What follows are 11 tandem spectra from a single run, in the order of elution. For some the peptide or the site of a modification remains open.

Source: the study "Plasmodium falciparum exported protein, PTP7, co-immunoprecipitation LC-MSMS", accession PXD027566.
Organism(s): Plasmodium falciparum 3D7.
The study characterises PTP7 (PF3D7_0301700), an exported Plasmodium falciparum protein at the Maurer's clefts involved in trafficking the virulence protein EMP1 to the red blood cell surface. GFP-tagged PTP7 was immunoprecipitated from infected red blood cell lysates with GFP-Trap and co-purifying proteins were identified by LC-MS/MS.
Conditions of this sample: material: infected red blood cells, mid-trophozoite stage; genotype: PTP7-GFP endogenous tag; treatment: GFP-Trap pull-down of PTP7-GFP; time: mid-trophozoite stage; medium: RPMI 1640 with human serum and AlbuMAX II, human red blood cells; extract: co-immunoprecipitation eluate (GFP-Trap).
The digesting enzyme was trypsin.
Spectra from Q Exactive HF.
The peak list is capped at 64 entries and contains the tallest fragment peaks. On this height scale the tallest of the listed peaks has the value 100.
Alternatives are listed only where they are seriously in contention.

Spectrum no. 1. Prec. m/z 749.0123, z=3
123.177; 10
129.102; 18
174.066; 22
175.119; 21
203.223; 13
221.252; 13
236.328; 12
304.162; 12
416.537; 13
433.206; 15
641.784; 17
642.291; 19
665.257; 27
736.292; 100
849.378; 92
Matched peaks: y1 = 175.119 | y2 = 304.162 | y3 = 433.206 | y5 = 665.257 | y6 = 736.292 | y7 = 849.378 | b12++ = 641.784 | b12++ iso1 = 642.291
Putative IDs:
#1 SVHKENASEGENILACEEER picked at isotope +1	90%
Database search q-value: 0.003 | Observed mass: 2244.015 Da (M+1 peak) | Order taken from the database: S1-N12, C16-E17

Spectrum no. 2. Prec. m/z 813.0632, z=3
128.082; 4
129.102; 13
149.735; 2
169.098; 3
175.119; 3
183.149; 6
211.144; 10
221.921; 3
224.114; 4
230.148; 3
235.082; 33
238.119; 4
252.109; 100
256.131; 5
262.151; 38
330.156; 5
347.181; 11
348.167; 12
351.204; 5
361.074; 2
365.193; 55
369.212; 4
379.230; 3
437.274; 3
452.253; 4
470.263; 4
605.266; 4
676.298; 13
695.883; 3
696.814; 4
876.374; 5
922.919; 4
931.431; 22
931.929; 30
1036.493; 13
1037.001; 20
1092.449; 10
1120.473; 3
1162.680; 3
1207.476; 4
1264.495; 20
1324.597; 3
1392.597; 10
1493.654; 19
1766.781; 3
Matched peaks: y1 = 175.119 | y2 = 262.151 | y6 = 605.266 | y7 = 676.298 | y9 = 876.374 | y11 = 1092.449 | y12 = 1207.476 | y13 = 1264.495 | y14 = 1392.597 | y14++ = 696.814 | y15 = 1493.654 | y19++ = 931.431 | y21++ = 1036.493 | b2 = 252.109 | b3 = 365.193 | y19-NH3++ = 922.919 | b2-NH3 = 235.082 | b3-H2O = 347.181 | b3-NH3 = 348.167 | a2 = 224.114 | internal-PA = 169.098 | internal-LP-CO = 183.149 | internal-LP = 211.144 | internal-TK = 230.148 | internal-PAS-H2O = 238.119 | internal-PAS = 256.131 | internal-LPAS = 369.212 | internal-PLPA = 379.230 | internal-PASIT = 470.263 | y19++ iso1 = 931.929 | y21++ iso1 = 1037.001
Putative IDs:
#1 NHLPLPASITKGDSEAEAGGNDSR picked at isotope +1	99%
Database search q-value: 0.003 | Observed mass: 2436.168 Da (M+1 peak) | Order taken from the database: N1-H2, P4-L5, P6-I9, S14-E15, A16-E17, G19-D22

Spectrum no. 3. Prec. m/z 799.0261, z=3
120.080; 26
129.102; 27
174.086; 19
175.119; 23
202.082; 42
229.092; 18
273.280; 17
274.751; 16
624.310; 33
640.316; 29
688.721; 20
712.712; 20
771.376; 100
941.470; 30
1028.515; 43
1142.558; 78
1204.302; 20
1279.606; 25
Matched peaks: y1 = 175.119 | y5 = 624.310 | y6 = 771.376 | y9 = 1028.515 | y10 = 1142.558 | y11 = 1279.606 | y11++ = 640.316 | b2 = 202.082 | a2 = 174.086 | internal-NN = 229.092 | immonium F = 120.080
Putative IDs:
#1 NSNNNNNTNQHNSGIFSNFTR picked at isotope +1	85%
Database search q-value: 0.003 | Observed mass: 2394.056 Da (M+1 peak) | Order taken from the database: N1-S2, N3-Q10, S13-I15, S17-T20

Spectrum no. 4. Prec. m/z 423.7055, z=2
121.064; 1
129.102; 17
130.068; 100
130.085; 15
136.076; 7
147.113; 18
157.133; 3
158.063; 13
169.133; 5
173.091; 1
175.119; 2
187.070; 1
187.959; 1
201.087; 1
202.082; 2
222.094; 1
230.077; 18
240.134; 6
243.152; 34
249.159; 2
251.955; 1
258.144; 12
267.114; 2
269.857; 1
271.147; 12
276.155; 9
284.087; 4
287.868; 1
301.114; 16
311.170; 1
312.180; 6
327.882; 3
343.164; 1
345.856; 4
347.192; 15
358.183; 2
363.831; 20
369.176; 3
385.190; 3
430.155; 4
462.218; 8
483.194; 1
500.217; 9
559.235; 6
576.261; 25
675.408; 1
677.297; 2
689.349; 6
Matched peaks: y1 = 147.113 | y2 = 276.155 | y3 = 347.192 | y4 = 462.218 | y5 = 576.261 | y6 = 689.349 | b1 = 158.063 | b2 = 271.147 | b3 = 385.190 | b4 = 500.217 | y1-H2O = 129.102 | y1-NH3 = 130.085 | y2-H2O = 258.144 | y5-NH3 = 559.235 | b4-NH3 = 483.194 | a1 = 130.068 | a2 = 243.152 | internal-AE-CO = 173.091 | internal-DA = 187.070 | internal-AE = 201.087 | internal-ND-CO = 202.082 | internal-ND = 230.077 | internal-NDA = 301.114 | internal-IND = 343.164 | internal-NDAE = 430.155
Putative IDs:
#1 [Delta:H(2)C(2)]-MINDAEK	85%
Mass error: +1.3 ppm | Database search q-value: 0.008 | Observed mass: 845.396 Da | Order taken from the database: none

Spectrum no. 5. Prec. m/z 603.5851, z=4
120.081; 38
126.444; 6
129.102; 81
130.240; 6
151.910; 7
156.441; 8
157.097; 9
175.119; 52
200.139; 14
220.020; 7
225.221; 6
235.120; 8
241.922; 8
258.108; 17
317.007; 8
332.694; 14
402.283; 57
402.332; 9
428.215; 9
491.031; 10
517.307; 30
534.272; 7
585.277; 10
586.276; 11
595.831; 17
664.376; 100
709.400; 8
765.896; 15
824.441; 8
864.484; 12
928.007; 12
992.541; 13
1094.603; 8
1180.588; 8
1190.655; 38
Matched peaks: y1 = 175.119 | y3 = 402.283 | y4 = 517.307 | y5 = 664.376 | y5++ = 332.694 | y7 = 864.484 | y8 = 992.541 | y10 = 1190.655 | y10++ = 595.831 | y16++ = 928.007 | b2 = 157.097 | b5 = 428.215 | b16++ = 824.441 | a2 = 129.102 | internal-AK = 200.139 | internal-HP = 235.120 | internal-GEA = 258.108 | immonium F = 120.081
Putative IDs:
#1 VGEAAKLEATLHPTQTVFDVKR picked at isotope +1	99%
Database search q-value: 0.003 | Observed mass: 2410.311 Da (M+1 peak) | Order taken from the database: V1-G2, E3-A5, L7-H12, P13-T14, V20-K21

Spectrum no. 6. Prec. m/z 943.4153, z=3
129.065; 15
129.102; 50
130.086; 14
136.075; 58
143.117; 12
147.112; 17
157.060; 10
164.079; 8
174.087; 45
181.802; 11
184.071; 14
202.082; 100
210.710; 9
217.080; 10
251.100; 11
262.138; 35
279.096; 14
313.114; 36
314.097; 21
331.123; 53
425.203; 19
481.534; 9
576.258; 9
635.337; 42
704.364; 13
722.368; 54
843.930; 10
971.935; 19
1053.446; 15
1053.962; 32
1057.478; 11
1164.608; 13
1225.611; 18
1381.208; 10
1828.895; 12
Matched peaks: y1 = 147.112 | y2 = 262.138 | y3 = 425.203 | y5 = 635.337 | y6 = 722.368 | y11 = 1225.611 | y17++ = 971.935 | b2 = 202.082 | b3 = 331.123 | y1-H2O = 129.102 | y1-NH3 = 130.086 | y6-H2O = 704.364 | b2-H2O = 184.071 | b3-H2O = 313.114 | b3-NH3 = 314.097 | a2 = 174.087 | internal-SE = 217.080 | internal-YD-CO = 251.100 | internal-YD = 279.096 | immonium Y = 136.075
Putative IDs:
#1 NSEYDLYDDDDKEGGNFKSPLYDK picked at isotope +1	90%
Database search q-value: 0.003 | Observed mass: 2827.224 Da (M+1 peak) | Order taken from the database: N1-S2, Y4-Y7, D8-E13, G14-K18, P20-L21

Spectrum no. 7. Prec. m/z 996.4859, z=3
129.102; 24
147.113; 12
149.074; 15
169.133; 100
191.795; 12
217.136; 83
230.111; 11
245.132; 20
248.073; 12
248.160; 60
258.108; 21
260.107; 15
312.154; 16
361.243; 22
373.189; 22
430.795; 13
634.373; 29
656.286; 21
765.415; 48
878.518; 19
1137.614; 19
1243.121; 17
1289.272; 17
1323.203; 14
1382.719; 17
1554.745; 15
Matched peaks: y1 = 147.113 | y2 = 248.160 | y3 = 361.243 | y6 = 634.373 | y7 = 765.415 | y11 = 1137.614 | y14 = 1382.719 | y16 = 1554.745 | b2 = 245.132 | b3 = 373.189 | y1-H2O = 129.102 | a2 = 217.136 | internal-QE-CO = 230.111 | internal-QE = 258.108 | internal-MQ = 260.107
Putative IDs:
#1 LMQESTNISNDKAGDGTSSTALMTATITK picked at isotope +1	90%
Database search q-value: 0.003 | Observed mass: 2986.436 Da (M+1 peak) | Order taken from the database: L1-M2, E4-A13, G14-D15, G16-S18, S19-L22, T24-T26

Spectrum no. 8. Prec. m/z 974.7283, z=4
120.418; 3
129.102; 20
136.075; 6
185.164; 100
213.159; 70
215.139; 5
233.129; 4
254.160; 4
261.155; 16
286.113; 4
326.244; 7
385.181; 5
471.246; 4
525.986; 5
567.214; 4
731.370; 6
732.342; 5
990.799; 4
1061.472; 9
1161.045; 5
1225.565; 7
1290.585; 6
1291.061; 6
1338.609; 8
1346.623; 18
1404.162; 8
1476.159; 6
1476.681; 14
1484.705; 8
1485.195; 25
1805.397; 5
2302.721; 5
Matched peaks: y2 = 261.155 | y6 = 731.370 | y20++ = 1161.045 | y21++ = 1225.565 | y23++ = 1346.623 | y25++ = 1484.705 | b2 = 213.159 | b3 = 326.244 | y1-H2O = 129.102 | a2 = 185.164 | internal-LT = 215.139 | internal-GNN = 286.113 | internal-GNNV = 385.181 | internal-LEEV = 471.246 | immonium Y = 136.075 | y25++ iso1 = 1485.195
Putative IDs:
#1 IVLTDGNNVYILEEVTKNENNNSTMNKDENNINK picked at isotope +2	55%
Observed mass: 3894.884 Da (M+2 peak)

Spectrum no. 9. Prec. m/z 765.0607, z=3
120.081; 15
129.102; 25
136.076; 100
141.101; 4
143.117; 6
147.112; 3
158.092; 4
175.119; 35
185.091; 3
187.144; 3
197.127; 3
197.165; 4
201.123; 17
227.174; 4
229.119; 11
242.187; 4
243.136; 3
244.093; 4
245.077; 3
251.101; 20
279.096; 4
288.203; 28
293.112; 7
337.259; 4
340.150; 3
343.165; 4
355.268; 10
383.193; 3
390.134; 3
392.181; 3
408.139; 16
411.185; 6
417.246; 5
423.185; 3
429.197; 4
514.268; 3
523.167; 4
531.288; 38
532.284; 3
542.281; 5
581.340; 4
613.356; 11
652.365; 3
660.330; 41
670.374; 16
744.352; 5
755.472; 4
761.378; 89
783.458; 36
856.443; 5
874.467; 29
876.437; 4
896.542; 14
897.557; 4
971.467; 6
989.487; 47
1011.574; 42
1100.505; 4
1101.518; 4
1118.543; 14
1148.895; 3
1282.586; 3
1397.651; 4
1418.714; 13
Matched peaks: y1 = 175.119 | y2 = 288.203 | y3 = 417.246 | y4 = 531.288 | y5 = 660.330 | y6 = 761.378 | y7 = 874.467 | y8 = 989.487 | y9 = 1118.543 | b2 = 242.187 | b3 = 355.268 | b5 = 613.356 | b6 = 670.374 | b7 = 783.458 | b8 = 896.542 | b9 = 1011.574 | b12 = 1418.714 | y1-NH3 = 158.092 | y4-NH3 = 514.268 | y6-NH3 = 744.352 | y7-H2O = 856.443 | y8-H2O = 971.467 | y9-H2O = 1100.505 | y9-NH3 = 1101.518 | b3-H2O = 337.259 | b6-H2O = 652.365 | internal-LD-CO = 201.123 | internal-LI = 227.174 | internal-LD = 229.119 | internal-IE = 243.136 | internal-EN = 244.093 | internal-ED = 245.077 | internal-DY-CO = 251.101 | internal-DY = 279.096 | internal-YE = 293.112 | internal-LDY = 392.181 | internal-DYE = 408.139 | internal-IEEG = 429.197 | internal-DYED = 523.167 | immonium Y = 136.076
Putative IDs:
#1 KLIEEGILDYEDLTENELR picked at isotope +1	99%
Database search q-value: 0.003 | Observed mass: 2292.160 Da (M+1 peak) | Order taken from the database: K1-L2

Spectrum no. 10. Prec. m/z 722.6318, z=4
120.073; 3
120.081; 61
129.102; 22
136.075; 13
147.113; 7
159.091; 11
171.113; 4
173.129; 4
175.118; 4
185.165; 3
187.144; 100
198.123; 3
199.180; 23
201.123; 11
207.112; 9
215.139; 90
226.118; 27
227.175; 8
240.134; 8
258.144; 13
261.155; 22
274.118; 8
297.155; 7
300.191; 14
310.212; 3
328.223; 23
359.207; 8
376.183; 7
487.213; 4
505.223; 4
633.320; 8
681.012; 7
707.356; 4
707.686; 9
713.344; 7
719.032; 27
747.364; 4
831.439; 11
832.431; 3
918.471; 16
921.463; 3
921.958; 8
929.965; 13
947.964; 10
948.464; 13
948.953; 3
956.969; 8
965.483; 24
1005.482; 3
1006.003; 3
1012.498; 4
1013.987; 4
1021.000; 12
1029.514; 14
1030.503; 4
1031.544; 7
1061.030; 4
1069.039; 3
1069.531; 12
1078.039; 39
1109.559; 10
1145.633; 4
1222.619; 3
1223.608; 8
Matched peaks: y1 = 147.113 | y2 = 261.155 | y3 = 376.183 | y4 = 505.223 | y5 = 633.320 | y6 = 747.364 | y15++ = 929.965 | y16++ = 965.483 | y17++ = 1029.514 | y18++ = 1078.039 | y18+++ = 719.032 | y21++ = 1223.608 | b2 = 215.139 | b3 = 328.223 | y1-H2O = 129.102 | y4-H2O = 487.213 | y15-NH3++ = 921.463 | y16-NH3++ = 956.969 | y17-NH3++ = 1021.000 | y18-H2O++ = 1069.039 | y18-NH3++ = 1069.531 | b3-H2O = 310.212 | a2 = 187.144 | internal-LG = 171.113 | internal-PQ-CO = 198.123 | internal-LI-CO = 199.180 | internal-PQ = 226.118 | internal-LI = 227.175 | internal-KE-H2O = 240.134 | internal-KE = 258.144 | internal-PQA = 297.155 | immonium F = 120.081 | immonium W = 159.091 | y15-NH3++ iso1 = 921.958
Putative IDs:
#1 TLILGSFPQAGEILREDLWNKEDNK picked at isotope +1	99%
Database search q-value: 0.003 | Observed mass: 2886.498 Da (M+1 peak) | Order taken from the database: T1-L2, G5-F7, G11-W19

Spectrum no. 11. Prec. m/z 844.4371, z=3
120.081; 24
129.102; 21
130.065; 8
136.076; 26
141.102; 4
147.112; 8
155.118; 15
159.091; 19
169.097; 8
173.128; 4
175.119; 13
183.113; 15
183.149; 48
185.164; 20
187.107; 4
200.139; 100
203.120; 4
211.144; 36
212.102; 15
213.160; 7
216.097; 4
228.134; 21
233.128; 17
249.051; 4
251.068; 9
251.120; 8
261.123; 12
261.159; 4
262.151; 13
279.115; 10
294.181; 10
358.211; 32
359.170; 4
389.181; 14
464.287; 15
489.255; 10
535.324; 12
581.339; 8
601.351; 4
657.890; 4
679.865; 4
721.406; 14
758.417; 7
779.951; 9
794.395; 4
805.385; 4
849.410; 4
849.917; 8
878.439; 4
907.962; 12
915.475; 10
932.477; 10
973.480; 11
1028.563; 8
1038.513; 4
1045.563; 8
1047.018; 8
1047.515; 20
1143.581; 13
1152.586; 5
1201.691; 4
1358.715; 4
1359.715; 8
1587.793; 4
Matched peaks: y1 = 147.112 | y2 = 294.181 | y4 = 464.287 | y5 = 535.324 | y6 = 721.406 | y8 = 915.475 | y9 = 1028.563 | y10 = 1143.581 | y12 = 1358.715 | y12++ = 679.865 | y14 = 1587.793 | y14++ = 794.395 | y16++ = 907.962 | y17++ = 973.480 | y18++ = 1047.018 | b2 = 228.134 | y1-H2O = 129.102 | y15-NH3++ = 849.917 | y18-NH3++ = 1038.513 | a2 = 200.139 | internal-PLF = 358.211 | internal-PLFM = 489.255 | immonium F = 120.081 | immonium W = 159.091 | y18++ iso1 = 1047.515 | y12 iso1 = 1359.715
Putative IDs:
#1 NIPLFMVQNDSKDLGHWAGLFK picked at isotope +1	99%
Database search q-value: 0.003 | Observed mass: 2530.289 Da (M+1 peak) | Order taken from the database: N1-I2, P3-L4, V7-Q8, N9-D10, S11-K12, G15-H16, G19-L20